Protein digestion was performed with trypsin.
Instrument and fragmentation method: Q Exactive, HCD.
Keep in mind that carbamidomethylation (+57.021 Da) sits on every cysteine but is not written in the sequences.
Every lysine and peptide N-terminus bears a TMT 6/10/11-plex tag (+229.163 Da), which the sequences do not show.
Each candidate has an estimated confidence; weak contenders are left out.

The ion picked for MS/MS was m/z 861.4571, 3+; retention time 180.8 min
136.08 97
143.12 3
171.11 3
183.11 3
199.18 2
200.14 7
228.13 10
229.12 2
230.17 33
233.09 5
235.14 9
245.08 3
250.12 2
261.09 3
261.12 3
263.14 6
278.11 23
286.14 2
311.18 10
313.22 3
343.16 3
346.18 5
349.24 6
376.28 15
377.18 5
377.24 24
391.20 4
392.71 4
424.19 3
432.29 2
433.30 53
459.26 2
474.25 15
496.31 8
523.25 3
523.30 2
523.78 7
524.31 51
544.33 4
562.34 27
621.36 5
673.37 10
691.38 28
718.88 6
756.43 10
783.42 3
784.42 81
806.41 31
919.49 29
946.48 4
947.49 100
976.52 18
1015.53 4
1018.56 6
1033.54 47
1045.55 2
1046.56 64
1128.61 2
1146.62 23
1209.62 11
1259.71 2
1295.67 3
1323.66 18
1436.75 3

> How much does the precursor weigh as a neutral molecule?
With 1.00728 as the proton mass, (m/z − 1.00728) × 3 = 2581.349 Da.

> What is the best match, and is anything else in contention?
1. FFPYYVYNIIGGLDEEGK - 0.99

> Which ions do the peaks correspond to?
947.49 is b5, 136.08 is imm(Y), 784.42 is b4, 1046.56 is b6, 433.30 is y2, 524.31 is b2, 1033.54 is y8, 230.17 is cleaved tag, 806.41 is y5, 919.49 is y6, 691.38 is y4, 562.34 is y3, 377.24 is b1, 278.11 is YN internal, 1146.62 is y9, 976.52 is y7, 1323.66 is b8, 376.28 is y1, 1209.62 is b7, 228.13 is NI internal, 673.37 is y4-H2O, 756.43 is a4, 235.14 is YV-CO internal, 496.31 is a2, 200.14 is NI-CO internal, 1018.56 is a6, 263.14 is YV internal, 349.24 is a1, 621.36 is b3, 377.18 is VYN internal, 1015.53 is y8-H2O, 544.33 is y3-H2O, 391.20 is YNI internal, 424.19 is PYY internal, 171.11 is IG internal, 245.08 is DE internal, 343.16 is GGLD internal, 1295.67 is a8, 261.12 is PY internal, 143.12 is IG-CO internal, 523.25 is PYYV internal, 1436.75 is b9, 286.14 is GLD internal, 250.12 is YN-CO internal, 229.12 is LD internal, 1259.71 is y10, 1128.61 is y9-H2O